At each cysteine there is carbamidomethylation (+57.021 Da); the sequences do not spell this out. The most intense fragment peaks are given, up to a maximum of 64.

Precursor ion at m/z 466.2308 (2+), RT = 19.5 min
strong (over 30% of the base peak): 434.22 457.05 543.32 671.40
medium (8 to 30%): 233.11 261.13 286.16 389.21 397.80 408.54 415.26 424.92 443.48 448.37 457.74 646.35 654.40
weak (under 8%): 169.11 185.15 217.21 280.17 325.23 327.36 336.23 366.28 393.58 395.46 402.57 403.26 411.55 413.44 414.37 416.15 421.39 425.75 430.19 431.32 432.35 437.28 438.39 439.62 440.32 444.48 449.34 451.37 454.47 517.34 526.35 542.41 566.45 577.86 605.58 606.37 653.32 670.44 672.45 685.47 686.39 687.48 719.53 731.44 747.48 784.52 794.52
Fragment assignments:
185.15,y1 +R(+10.01)
286.16,y2 +T
415.26,y3 +E
543.32,y4 +Q
671.40,y5 +Q
784.52,y6 +I
261.13,b2 +M(+15.99)I
389.21,b3 +Q
517.34,b4 +Q
646.35,b5 +E
747.48,b6 +T
653.32,y5-H2O
654.40,y5-NH3
233.11,a2
457.05,precursor-H2O(2+)
416.15,y3+i
672.45,y5+i
Likeliest peptide: M(+15.99)IQQETR(+10.01)
Probability: 99%
Mods: oxidation on M1 and a heavy SILAC label on R7
Intensity explained: 51%
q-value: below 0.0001
From protein: Large ribosomal subunit protein uL14 (rplN, A6QJ82)
Observed mass: 930.447 Da
Stretches of unproven order: none

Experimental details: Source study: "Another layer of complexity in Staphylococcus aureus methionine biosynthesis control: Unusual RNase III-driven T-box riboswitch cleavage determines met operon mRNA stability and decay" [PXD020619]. The sample was obtained from Staphylococcus aureus subsp. aureus str. Newman. Proteins were subjected to digestion with trypsin. The spectra were recorded with CID fragmentation. Fragments were measured at unit resolution, so match them within 0.5 m/z.